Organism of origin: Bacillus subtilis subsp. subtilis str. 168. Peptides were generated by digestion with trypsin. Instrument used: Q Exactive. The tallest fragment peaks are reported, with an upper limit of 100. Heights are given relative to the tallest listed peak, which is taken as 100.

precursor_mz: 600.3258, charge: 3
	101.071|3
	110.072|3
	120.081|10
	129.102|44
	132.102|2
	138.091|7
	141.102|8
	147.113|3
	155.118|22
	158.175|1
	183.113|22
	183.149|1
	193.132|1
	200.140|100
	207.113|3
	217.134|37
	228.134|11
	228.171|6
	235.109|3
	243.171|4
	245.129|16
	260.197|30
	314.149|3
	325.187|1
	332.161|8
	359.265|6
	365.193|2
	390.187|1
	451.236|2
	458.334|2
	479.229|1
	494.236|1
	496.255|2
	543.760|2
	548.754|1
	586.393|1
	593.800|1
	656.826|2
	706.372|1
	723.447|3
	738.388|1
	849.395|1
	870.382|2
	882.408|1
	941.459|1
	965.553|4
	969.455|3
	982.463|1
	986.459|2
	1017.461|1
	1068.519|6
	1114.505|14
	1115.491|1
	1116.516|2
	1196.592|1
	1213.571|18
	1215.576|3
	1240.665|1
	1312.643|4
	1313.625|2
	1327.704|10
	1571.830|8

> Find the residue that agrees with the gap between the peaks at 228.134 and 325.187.
Observed difference: 97.053. Matching residue: proline (P). Residue mass: 97.053.

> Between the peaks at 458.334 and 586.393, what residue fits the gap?
With a residue mass of 128.059, glutamine (Q) matches the gap of 128.059.

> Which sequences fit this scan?
1. NLPFSFQNQHQVVKL - near certain

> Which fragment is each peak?
- a2, 200.140
- internal-PF-CO, 217.134
- y2, 260.197
- b10, 1213.571
- internal-PF, 245.129
- b2, 228.134
- Imm-F, 120.081
- y11, 1327.704
- y13, 1571.830
- internal-PFS, 332.161
- internal-VK, 228.171
- y3, 359.265
- y2-NH3, 243.171
- y8, 965.553
- y6, 723.447
- Imm-Q, 101.071
- internal-FS-CO, 207.113
- Imm-H, 110.072
- internal-PFS-H2O, 314.149
- internal-FS, 235.109
- y1, 132.102
- y4, 458.334
- internal-HQV, 365.193
- internal-PFSF, 479.229
- y5, 586.393
- b3, 325.187

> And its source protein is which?
Putative cysteine ligase BshC (bshC, P55342), residues 525 to 539.

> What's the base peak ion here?
The peak at m/z 200.140 comes from a2, that is, the first 2 residues (NL), charge 1+, minus CO.

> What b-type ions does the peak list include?
b2, b3 and b10.

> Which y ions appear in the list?
y1, y2, y3, y4, y5, y6, y8, y11 and y13.